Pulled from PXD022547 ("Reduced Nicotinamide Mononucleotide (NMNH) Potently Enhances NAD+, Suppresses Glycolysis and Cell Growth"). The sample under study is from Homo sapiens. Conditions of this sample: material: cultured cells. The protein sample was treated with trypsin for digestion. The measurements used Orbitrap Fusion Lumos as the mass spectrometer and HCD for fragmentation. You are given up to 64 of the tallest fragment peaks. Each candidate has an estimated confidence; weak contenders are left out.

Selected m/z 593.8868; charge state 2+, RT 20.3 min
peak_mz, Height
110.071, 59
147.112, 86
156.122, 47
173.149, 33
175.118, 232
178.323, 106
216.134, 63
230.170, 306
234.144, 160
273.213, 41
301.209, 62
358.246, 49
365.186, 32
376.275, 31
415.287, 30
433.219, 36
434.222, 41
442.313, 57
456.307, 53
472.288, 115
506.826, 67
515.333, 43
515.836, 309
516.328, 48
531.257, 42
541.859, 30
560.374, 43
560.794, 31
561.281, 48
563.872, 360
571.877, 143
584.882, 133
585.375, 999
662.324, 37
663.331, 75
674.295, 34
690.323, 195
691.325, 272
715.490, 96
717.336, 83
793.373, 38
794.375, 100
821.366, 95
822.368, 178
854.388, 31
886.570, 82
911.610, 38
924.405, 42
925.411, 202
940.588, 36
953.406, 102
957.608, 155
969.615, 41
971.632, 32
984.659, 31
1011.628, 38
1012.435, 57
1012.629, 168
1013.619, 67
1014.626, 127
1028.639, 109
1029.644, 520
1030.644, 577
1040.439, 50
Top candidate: (+229.16)-AGK(+229.16)PVTR 75%
Measured neutral mass: 1185.759 Da
Annotation: 175.118 is y1, 230.170 is whole tag, 273.213 is a1, 301.209 is b1, 456.307 is b5²⁺, 472.288 is y4, 506.826 is b6²⁺, 584.882 is precursor-H2O²⁺, 585.375 is precursor-NH3²⁺, 715.490 is b3, 886.570 is y6, 911.610 is b5